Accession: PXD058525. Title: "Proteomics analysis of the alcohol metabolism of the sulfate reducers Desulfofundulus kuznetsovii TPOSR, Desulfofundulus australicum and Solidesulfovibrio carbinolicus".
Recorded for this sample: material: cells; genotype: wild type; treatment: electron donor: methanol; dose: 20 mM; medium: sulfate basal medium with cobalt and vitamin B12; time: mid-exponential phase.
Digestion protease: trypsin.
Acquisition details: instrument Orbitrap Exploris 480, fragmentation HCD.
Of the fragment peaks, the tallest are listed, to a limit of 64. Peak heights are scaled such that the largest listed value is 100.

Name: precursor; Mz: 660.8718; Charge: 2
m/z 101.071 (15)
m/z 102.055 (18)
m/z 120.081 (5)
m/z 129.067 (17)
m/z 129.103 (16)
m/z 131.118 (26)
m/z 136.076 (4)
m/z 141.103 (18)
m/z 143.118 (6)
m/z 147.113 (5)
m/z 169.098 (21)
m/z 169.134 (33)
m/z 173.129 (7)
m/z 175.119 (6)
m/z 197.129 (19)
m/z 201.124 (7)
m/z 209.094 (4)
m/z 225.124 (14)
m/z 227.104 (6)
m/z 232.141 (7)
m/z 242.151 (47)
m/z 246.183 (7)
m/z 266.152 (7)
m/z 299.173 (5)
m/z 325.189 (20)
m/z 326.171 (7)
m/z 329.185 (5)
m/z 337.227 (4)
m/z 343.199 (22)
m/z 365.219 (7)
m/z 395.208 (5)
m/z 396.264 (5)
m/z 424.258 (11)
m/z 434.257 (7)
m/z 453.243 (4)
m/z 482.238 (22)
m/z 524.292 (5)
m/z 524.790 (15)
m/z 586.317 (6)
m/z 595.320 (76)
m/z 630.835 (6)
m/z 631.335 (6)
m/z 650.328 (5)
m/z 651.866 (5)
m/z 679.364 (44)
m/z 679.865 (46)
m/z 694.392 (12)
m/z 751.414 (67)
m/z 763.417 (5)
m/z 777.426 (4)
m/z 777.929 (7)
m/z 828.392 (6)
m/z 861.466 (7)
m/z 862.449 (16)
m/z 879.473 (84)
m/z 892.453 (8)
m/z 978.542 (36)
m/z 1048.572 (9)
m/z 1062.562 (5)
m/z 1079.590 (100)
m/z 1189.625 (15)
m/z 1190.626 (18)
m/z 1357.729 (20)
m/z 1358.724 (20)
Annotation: 1079.590 is y10 | 879.473 is y8 | 595.320 is y5 | 751.414 is y7 | 242.151 is b2 | 978.542 is y9 | 343.199 is b3 | 482.238 is y4 | 325.189 is b3-H2O | 1190.626 is y11-NH3 | 862.449 is y8-NH3 | 101.071 is immonium Q | 225.124 is b2-NH3 | 694.392 is y6 | 424.258 is b4-H2O | 861.466 is y8-H2O | 326.171 is b3-NH3 | 201.124 is internal TV | 232.141 is y2 | 173.129 is internal TV-CO | 175.119 is y1 | 1062.562 is y10-NH3 | 395.208 is y3 | 329.185 is internal QTV | 651.866 is parent-H2O++ | 136.076 is immonium Y
Rank 1: LQTVQGVISYGR
P(correct): 99%
PTMs: none
Formula: C58H97N17O18
Precursor error: +7.0 ppm
Intensity explained: 57%
Bonds covered: 10 of 11
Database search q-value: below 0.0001
From protein: Uncharacterized protein (C3Y92_03280, A0A4P6HIG1)
Observed mass: 1319.729 Da
Order not shown by the fragments: L1-Q2
Likely co-fragmented peptide: GAEPAPVPAPTVELTDKMR (3+, m/z 660.35): 129.067 is b2 | 434.257 is y3 | 650.328 is y5 | 763.417 is y6 | 1189.625 is y10 | 1357.729 is y12